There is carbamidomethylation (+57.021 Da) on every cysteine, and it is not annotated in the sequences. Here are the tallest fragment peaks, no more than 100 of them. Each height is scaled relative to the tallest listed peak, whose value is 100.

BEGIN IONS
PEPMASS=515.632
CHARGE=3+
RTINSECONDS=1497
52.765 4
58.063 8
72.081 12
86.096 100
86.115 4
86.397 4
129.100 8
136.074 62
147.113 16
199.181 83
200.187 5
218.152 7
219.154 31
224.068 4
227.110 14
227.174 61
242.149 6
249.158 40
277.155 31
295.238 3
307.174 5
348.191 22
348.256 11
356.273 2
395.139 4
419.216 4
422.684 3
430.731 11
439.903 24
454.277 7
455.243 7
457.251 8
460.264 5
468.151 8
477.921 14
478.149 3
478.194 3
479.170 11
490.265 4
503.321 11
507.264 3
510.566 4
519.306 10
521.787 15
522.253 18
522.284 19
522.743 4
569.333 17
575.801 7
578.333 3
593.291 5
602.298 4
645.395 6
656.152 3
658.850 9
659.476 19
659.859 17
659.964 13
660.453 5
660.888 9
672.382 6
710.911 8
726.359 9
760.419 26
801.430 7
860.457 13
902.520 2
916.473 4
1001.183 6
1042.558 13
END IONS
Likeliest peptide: IIYIAAVEAFHVAK (almost certain, 99%)
Molecular formula: C75H117N17O18
Calculated mass: 1543.8762 Da
Backbone bonds with an ion: 9 of 13
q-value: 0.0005
Protein match: Mitochondria-eating protein (SPATA18, A0A3Q2GWW7)
Location: 353-366
Species: Equus caballus
Observed mass: 1543.874 Da
Order not fixed by the main ion series: A9-F10, H11-V12
Ion assignments: 72.081 [V immonium], 86.096 [L/I immonium], 129.100 [y1-18], 136.074 [Y immonium], 147.113 [y1], 199.181 [a2], 218.152 [y2], 227.174 [b2], 242.149 [int(AAV)], 249.158 [int(IY-28)], 277.155 [int(IY)], 348.191 [int(YIA)], 454.277 [y4], 455.243 [int(AFHV)], 503.321 [b4], 521.787 [y10^2+], 522.284 [y10^2+ M+1], 569.333 [y11-18^2+], 578.333 [y11^2+], 645.395 [b6], 659.859 [y12^2+], 672.382 [y6], 801.430 [y7], 1042.558 [y10]

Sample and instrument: Source species: Equus caballus. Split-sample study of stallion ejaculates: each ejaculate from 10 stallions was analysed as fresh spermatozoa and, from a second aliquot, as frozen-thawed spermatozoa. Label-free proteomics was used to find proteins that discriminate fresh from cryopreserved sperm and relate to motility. Sample conditions: material: spermatozoa; method: reversed-phase UHPLC, positive ESI, Q-TOF, auto MS/MS, label-free. Digestion was done with trypsin. The fragments were produced by CID.